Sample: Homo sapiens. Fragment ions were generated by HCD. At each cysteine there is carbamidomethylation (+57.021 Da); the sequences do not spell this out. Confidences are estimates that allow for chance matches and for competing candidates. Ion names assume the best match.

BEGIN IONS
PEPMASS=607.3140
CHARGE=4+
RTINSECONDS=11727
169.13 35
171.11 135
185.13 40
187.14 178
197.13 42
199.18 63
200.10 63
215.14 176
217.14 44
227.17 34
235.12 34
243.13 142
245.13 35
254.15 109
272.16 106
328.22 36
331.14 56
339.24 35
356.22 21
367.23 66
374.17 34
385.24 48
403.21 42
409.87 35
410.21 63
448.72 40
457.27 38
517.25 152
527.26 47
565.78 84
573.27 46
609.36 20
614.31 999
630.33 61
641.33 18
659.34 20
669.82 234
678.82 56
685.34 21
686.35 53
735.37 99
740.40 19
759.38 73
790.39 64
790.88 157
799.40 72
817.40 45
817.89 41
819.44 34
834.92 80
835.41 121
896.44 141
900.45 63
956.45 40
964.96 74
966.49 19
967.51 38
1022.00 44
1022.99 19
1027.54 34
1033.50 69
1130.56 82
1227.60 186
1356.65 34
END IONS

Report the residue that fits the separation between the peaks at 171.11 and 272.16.
Here the gap is 101.05, a match for threonine (T) with its residue mass of 101.05.

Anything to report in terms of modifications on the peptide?
Nope.

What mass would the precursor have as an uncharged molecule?
Neutral mass = 4 × (m/z − 1.00728) = 2425.227 Da.

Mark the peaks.
y10++ = 614.31, y11-H2O++ = 669.82, y10 = 1227.60, int(IT-CO) = 187.14, int(IT) = 215.14, y13-NH3++ = 790.88, y4 = 517.25, int(IE) = 243.13, y7 = 896.44, b2 = 171.11, y14++ iso1 = 835.41, b3-H2O = 254.15, b3 = 272.16, y12++ = 735.37, y9++ = 565.78, y9 = 1130.56, y14++ = 834.92, y16++ = 964.96, y6 = 759.38, y13++ = 799.40, y8 = 1033.50, b4-H2O = 367.23, y20+++ = 790.39, int(LI-CO) = 199.18, int(AQ) = 200.10, y15++ = 900.45, y5 = 630.33, y11++ = 678.82, int(MAQ) = 331.14, b4 = 385.24, int(IT-H2O) = 197.13, y3 = 403.21, y7++ = 448.72, y16-NH3++ = 956.45, int(TLIE) = 457.27, int(ITL) = 328.22, y10+++ = 409.87, int(PH) = 235.12, int(IEM) = 374.17, y11 = 1356.65, int(LI) = 227.17, int(LIE) = 356.22, b6-H2O = 609.36, b7-H2O = 740.40

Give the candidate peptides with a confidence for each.
1. GITLIEMAQIEPPHHELNPMR: 99%

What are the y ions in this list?
y3, y4, y5, y6, y7, y8, y9, y10, y11, y12, y13, y14, y15, y16 and y20.

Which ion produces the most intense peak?
The m/z 614.31 peak is y10++, meaning the last 10 residues (PPHHELNPMR), charge 2+.

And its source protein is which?
Serine/threonine-protein kinase 10 (STK10, O94804), residues 224 to 244.